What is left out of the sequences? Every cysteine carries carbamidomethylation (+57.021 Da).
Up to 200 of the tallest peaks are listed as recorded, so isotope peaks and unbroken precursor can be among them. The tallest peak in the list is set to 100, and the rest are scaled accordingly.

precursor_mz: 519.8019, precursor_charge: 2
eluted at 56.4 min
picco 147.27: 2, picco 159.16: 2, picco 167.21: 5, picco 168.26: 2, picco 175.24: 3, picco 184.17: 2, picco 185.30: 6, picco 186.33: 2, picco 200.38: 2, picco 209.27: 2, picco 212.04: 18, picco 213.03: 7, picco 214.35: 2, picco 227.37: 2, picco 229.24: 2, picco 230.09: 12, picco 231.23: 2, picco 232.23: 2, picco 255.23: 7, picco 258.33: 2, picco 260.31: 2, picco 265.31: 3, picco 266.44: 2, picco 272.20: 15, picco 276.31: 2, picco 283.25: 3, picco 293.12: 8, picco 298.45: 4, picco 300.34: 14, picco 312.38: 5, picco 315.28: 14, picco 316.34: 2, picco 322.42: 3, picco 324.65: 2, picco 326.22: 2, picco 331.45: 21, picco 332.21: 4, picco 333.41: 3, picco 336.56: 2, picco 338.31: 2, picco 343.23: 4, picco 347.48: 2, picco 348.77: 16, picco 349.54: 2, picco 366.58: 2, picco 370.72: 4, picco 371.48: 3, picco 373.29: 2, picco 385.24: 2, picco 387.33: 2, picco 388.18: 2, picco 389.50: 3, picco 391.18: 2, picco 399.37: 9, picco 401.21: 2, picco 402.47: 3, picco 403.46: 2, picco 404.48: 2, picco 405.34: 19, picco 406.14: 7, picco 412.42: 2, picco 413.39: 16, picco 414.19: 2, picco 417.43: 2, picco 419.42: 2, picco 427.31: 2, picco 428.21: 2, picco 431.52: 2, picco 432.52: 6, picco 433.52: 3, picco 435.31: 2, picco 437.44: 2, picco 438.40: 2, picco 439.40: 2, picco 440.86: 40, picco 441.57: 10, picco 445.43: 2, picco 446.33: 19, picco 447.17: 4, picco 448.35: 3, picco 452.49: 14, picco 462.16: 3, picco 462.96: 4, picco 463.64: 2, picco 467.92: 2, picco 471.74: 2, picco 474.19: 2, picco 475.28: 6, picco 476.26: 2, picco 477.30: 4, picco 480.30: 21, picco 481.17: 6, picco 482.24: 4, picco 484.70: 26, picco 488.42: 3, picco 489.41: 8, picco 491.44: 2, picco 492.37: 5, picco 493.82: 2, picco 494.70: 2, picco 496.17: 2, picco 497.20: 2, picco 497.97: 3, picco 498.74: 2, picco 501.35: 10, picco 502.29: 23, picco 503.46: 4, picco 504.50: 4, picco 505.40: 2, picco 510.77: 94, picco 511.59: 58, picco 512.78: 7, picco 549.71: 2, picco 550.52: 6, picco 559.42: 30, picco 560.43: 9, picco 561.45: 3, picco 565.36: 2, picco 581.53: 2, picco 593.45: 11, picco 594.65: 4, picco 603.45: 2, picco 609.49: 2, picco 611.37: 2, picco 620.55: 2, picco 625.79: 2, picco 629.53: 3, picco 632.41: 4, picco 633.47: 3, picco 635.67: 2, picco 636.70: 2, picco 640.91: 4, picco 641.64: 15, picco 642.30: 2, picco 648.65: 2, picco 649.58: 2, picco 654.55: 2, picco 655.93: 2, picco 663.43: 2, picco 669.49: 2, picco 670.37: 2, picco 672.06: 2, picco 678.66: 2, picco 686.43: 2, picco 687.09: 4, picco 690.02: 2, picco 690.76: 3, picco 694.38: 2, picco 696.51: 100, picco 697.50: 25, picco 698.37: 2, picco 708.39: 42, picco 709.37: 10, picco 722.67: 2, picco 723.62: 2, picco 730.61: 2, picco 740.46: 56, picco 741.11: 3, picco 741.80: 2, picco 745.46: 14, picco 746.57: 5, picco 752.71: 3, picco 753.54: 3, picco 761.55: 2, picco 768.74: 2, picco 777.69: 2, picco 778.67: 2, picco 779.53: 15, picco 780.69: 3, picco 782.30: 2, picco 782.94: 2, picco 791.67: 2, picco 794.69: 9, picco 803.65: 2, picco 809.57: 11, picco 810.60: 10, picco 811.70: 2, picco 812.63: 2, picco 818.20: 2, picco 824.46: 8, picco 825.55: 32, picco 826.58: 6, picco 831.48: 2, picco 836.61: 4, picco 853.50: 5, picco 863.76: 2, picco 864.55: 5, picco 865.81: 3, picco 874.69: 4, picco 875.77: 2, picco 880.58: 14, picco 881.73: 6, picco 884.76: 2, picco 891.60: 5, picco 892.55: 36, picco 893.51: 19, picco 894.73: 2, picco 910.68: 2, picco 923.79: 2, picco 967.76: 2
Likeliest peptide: ASALHLDALK [99%]
PTMs: none | Molecular formula: C46H79N13O14 | Theoretical neutral mass: 1037.5869 Da | Precursor mass error: +2.2 ppm | Matched intensity: 42% | Bonds covered: 8 of 9 | From protein: Aminopeptidase (MXAN_6822, Q1CXD4) | Location: 349-358 | Order taken from the database: A1-S2
Peak assignments: [(147.27, "y1"), (159.16, "b2"), (230.09, "b3"), (260.31, "y2"), (315.28, "a4"), (343.23, "b4"), (348.77, "y6++"), (405.34, "y7++"), (440.86, "y8++"), (446.33, "y4"), (447.17, "y4 M+1"), (480.30, "b5"), (481.17, "b5 M+1"), (510.77, "prec-H2O++"), (559.42, "y5"), (560.43, "y5 M+1"), (593.45, "b6"), (696.51, "y6"), (697.50, "y6 M+1"), (708.39, "b7"), (709.37, "b7 M+1"), (779.53, "b8"), (780.69, "b8 M+1"), (809.57, "y7"), (880.58, "y8"), (881.73, "y8 M+1"), (892.55, "b9"), (893.51, "b9 M+1")]

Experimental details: Species: Myxococcus xanthus DK 1622. Conditions of this sample: strain: DK1622; material: colony cells from interaction zone; medium: CTT agar (1.5%); pairing: wild type with wild type (non-boundary); genotype: wild type. Proteins were subjected to digestion with trypsin. Run on LTQ Orbitrap Velos, fragmented with CID. Fragment tolerance: 0.5 m/z.